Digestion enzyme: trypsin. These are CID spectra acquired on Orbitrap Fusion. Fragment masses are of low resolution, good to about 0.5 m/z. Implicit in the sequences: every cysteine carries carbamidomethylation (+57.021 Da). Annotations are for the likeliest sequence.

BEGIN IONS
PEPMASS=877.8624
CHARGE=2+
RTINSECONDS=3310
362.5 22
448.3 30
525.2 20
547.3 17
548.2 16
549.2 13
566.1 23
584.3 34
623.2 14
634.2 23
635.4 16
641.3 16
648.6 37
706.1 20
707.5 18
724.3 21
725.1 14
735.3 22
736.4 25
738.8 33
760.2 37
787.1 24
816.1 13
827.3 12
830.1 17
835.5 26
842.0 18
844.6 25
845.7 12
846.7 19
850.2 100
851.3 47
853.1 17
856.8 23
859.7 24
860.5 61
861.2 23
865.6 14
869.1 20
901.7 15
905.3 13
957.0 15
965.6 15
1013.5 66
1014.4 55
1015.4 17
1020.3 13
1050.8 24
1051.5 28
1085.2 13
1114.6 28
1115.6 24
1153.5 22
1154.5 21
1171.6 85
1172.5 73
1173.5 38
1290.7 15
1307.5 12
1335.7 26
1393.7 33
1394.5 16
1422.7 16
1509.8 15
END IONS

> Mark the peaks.
mz,ion
448.3,y(4)
584.3,b(5)
623.2,b(6)-H2O
641.3,b(6)
724.3,b(7)-H2O
735.3,y(6)
869.1,parent-H2O++
905.3,b(8)
1013.5,y(8)
1020.3,b(9)
1114.6,y(9)
1115.6,y(9) 13C
1153.5,y(10)-H2O
1171.6,y(10)
1172.5,y(10) 13C
1307.5,b(11)

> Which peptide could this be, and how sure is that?
SMDSYGTYDTWSDAR
How sure: near certain, 99%

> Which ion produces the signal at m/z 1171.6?
Peak m/z 1171.6 -> y(10): the last 10 residues (GTYDTWSDAR), charge 1+.